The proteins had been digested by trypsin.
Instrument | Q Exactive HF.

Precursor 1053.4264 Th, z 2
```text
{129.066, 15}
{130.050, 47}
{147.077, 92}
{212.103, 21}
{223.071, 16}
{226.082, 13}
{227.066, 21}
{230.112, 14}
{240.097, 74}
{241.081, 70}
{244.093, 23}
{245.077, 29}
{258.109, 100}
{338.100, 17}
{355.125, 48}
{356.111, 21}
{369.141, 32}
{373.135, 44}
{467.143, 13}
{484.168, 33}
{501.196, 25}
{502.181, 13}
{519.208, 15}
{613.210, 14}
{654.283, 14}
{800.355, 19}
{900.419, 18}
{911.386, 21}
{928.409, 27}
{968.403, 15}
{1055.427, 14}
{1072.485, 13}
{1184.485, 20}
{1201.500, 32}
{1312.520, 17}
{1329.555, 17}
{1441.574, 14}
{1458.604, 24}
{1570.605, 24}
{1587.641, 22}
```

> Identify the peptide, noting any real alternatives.
QEQEREQGSEQEEQDEQ
Match confidence: 95%
Alternative assignments: n/a

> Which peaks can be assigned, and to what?
258.109 (b2), 147.077 (y1), 240.097 (b2-H2O), 241.081 (b2-NH3), 130.050 (y1-NH3), 373.135 (y3-H2O), 369.141 (b3-NH3), 1201.500 (b10), 245.077 (internal-DE), 928.409 (b7), 501.196 (y4-H2O), 1458.604 (b12), 1570.605 (b13-NH3), 244.093 (internal-QD), 1587.641 (b13), 911.386 (b7-NH3), 227.066 (internal-DE-H2O), 1184.485 (b10-NH3), 800.355 (b6), 900.419 (a7), 1329.555 (b11), 1312.520 (b11-NH3), 519.208 (y4), 129.066 (y1-H2O), 968.403 (b8-NH3), 1441.574 (b12-NH3), 1055.427 (b9-NH3), 654.283 (b5-NH3), 230.112 (a2), 502.181 (y4-NH3), 1072.485 (b9)

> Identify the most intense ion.
m/z 258.109 represents b2, namely the first 2 residues (QE), charge 1+.

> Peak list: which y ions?
y1 and y4.